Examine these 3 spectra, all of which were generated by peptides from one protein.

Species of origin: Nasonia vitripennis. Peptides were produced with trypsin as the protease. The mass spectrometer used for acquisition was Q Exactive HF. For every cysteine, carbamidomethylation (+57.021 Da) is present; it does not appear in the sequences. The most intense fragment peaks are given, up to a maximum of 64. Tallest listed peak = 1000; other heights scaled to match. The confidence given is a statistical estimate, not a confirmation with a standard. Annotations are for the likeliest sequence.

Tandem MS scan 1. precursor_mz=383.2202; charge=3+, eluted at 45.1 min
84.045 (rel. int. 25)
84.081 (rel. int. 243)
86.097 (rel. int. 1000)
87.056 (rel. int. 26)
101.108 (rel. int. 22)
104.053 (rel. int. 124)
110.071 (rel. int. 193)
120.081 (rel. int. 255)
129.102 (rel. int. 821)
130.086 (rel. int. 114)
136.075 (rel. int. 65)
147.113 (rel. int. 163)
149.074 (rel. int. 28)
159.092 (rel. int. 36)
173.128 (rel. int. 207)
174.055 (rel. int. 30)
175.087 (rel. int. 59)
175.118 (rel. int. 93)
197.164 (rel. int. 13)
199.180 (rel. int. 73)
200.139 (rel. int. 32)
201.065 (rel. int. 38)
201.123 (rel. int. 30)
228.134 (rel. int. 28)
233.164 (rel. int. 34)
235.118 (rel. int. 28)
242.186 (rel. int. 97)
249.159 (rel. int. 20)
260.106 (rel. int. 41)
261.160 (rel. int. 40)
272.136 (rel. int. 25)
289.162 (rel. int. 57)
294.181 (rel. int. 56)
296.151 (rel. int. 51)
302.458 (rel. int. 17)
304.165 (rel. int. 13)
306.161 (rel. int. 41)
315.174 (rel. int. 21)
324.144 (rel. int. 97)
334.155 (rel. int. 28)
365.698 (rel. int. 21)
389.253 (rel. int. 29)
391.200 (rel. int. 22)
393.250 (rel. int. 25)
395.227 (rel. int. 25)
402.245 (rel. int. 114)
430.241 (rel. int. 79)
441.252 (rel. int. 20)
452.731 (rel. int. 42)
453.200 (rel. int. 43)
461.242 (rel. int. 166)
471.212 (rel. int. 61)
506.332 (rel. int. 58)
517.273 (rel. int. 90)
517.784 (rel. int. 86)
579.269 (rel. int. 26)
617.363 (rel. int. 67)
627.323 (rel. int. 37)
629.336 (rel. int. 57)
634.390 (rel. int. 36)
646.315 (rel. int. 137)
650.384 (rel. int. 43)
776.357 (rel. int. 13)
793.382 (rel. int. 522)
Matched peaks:
- y(1), 175.118
- y(2), 289.162
- y(3), 402.245
- y(4), 517.273
- y(5), 646.315
- y(6), 793.382
- y(7) 2+, 461.242
- y(8) 2+, 517.784
- y(2)-NH3, 272.136
- y(6)-NH3, 776.357
- y(7)-NH3 2+, 452.731
- a(2), 199.180
- internal-LN-CO, 200.139
- internal-LN, 228.134
- internal-LK, 242.186
- internal-LKF, 389.253
- imm E-H2O, 84.045
- imm K-NH3, 84.081
- imm L/I, 86.097
- imm N, 87.056
- imm K, 101.108
- imm F, 120.081
Best match: ILKFEDLNR
Estimated confidence: very strong

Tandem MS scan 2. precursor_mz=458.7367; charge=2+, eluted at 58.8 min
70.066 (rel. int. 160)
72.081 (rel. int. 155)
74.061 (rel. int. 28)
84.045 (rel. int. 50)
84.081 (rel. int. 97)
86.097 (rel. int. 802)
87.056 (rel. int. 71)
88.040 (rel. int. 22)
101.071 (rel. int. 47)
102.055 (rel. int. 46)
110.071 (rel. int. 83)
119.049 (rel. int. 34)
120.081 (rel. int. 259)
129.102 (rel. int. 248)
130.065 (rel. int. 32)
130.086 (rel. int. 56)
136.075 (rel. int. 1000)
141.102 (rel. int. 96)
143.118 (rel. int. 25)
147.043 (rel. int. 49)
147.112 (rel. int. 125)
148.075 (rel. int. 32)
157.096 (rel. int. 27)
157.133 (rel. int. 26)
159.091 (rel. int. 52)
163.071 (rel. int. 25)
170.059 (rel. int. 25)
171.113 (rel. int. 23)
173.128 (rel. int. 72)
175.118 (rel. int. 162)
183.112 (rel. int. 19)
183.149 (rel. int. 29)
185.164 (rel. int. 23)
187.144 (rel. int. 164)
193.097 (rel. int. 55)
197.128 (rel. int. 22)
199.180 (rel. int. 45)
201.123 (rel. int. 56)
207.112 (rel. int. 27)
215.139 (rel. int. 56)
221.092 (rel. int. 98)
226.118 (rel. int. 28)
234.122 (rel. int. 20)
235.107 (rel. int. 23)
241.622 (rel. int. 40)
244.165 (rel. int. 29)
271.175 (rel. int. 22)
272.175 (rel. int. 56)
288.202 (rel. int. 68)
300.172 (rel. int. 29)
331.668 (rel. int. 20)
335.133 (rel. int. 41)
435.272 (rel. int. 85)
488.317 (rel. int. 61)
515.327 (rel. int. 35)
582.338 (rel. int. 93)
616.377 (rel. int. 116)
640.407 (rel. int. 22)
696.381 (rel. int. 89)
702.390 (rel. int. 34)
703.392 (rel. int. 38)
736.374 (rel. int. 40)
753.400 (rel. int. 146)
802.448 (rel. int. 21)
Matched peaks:
- y(1), 175.118
- y(2), 288.202
- y(3), 435.272
- y(4), 582.338
- y(5), 696.381
- y(6), 753.400
- b(2), 221.092
- b(3), 335.133
- y(2)-NH3, 271.175
- y(6)-NH3, 736.374
- a(2), 193.097
- imm L/I, 86.097
- imm N, 87.056
- imm F, 120.081
- imm Y, 136.075
Best match: YGNFFIR
Estimated confidence: very strong

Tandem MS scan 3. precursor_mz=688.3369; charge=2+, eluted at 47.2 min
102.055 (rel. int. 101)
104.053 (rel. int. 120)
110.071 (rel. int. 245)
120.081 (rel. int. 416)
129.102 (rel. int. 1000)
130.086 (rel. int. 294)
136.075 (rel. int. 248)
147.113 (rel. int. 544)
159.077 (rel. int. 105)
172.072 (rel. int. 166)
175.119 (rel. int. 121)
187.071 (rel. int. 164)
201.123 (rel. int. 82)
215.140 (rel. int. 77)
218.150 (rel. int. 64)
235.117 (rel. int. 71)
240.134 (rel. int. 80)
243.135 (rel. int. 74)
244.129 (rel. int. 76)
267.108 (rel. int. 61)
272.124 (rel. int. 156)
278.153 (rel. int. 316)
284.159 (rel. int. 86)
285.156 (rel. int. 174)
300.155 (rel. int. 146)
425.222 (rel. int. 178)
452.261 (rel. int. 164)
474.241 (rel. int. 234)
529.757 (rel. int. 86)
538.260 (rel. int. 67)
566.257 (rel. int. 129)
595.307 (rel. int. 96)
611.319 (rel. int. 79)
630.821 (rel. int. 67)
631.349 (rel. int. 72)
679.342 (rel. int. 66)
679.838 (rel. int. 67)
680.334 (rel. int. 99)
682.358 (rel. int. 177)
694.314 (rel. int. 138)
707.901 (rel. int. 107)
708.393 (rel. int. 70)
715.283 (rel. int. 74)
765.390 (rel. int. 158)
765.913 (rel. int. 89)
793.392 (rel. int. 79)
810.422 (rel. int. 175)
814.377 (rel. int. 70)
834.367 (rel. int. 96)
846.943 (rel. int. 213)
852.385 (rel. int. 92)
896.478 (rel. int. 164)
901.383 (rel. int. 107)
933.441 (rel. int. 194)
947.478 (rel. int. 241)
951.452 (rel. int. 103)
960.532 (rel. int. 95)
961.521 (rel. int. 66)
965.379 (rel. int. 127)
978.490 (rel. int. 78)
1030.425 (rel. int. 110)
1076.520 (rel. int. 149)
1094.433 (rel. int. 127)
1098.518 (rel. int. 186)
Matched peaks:
- y(1), 147.113
- y(2), 278.153
- y(3), 425.222
- y(5), 611.319
- y(6), 682.358
- y(7), 810.422
- y(8), 947.478
- y(8) 2+, 474.241
- y(9), 1076.520
- y(10) 2+, 595.307
- y(11) 2+, 630.821
- b(2), 187.071
- b(3), 300.155
- b(5), 566.257
- b(6), 694.314
- b(8), 852.385
- b(9), 951.452
- b(10), 1098.518
- y(1)-H2O, 129.102
- y(1)-NH3, 130.086
- y(7)-NH3, 793.392
- y(9)-H2O 2+, 529.757
- b(8)-H2O, 834.367
- b(9)-H2O, 933.441
- a(2), 159.077
- a(5), 538.260
- internal-IE-CO, 215.140
- internal-IE, 243.135
- internal-EH, 267.108
- imm E, 102.055
- imm M, 104.053
- imm H, 110.071
- imm F, 120.081
Best match: DAIEHQASVFMK
Estimated confidence: very strong

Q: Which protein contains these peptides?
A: Eukaryotic translation initiation factor 3 subunit L (100114220, A0A7M7G384).

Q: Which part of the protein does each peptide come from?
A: DAIEHQASVFMK (403-414), YGNFFIR (519-525), ILKFEDLNR (527-535).

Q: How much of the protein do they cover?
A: Residues covered: 28; residues in the protein: 542; coverage: 5%.